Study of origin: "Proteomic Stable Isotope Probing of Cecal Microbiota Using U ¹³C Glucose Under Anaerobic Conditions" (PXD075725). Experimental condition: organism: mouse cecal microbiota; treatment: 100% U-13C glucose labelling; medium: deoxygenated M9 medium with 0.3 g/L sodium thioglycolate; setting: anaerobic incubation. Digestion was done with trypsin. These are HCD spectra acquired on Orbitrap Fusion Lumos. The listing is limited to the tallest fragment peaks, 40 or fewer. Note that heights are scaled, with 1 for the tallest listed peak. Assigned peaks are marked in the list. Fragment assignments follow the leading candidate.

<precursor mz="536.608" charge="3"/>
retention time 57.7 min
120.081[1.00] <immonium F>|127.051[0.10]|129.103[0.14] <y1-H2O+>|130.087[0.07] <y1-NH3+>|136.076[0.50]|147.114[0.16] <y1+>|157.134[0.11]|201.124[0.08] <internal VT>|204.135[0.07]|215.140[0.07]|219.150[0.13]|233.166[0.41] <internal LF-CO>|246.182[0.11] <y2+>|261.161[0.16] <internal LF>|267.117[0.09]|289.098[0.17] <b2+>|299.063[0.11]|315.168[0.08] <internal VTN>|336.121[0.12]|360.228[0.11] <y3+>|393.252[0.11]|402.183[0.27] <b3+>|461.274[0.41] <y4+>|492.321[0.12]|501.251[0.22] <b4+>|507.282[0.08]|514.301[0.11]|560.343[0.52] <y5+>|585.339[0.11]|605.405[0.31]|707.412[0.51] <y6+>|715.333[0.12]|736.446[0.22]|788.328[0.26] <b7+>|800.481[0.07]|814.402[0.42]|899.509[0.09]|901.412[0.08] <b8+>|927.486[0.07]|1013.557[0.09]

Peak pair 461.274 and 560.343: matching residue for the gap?
A residue mass of 99.068, that of valine (V), matches the observed gap of 99.069.

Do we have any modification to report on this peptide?
Yes - carbamidomethylation on C1.

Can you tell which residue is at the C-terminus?
Lysine [K].

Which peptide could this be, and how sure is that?
C(+57.02)QLVGDDLFVTNVK 99%

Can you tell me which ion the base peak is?
It is immonium F at m/z 120.081: the immonium ion of phenylalanine.

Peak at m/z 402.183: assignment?
You are looking at b3+ at m/z 402.183, which corresponds to the first 3 residues (CQL), charge 1+.

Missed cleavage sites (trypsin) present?
It has none.

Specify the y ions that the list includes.
y1, y2, y3, y4, y5 and y6.